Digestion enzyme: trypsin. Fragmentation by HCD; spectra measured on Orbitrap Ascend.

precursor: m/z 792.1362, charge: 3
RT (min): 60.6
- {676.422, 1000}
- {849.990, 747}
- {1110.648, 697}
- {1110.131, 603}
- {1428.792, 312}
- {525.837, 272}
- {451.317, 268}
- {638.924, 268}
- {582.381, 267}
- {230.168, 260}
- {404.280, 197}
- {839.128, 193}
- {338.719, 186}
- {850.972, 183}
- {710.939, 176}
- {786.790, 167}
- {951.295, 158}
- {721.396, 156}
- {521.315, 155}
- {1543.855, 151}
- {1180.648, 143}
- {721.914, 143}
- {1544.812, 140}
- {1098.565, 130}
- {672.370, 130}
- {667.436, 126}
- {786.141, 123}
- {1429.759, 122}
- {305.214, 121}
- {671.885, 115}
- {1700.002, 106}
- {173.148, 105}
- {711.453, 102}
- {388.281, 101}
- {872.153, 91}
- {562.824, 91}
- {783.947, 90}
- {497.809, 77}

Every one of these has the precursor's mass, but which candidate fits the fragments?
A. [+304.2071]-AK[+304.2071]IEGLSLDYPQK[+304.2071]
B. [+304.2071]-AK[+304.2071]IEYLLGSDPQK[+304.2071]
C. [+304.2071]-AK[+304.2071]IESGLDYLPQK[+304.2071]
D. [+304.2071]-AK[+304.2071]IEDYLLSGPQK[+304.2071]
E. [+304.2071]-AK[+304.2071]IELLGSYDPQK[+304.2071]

Option: E; peptide: [+304.2071]-AK[+304.2071]IELLGSYDPQK[+304.2071].

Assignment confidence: firm
Labelled peaks: {"676.422": "y3", "849.990": "b10(2+)", "525.837": "b4(2+)", "451.317": "y1", "638.924": "b6(2+)", "582.381": "b5(2+)", "338.719": "y3(2+)", "710.939": "b8(2+)", "1098.565": "y7", "667.436": "b7(2+)", "786.141": "parent-18(3+)", "305.214": "cleaved tag", "783.947": "y11(2+)"}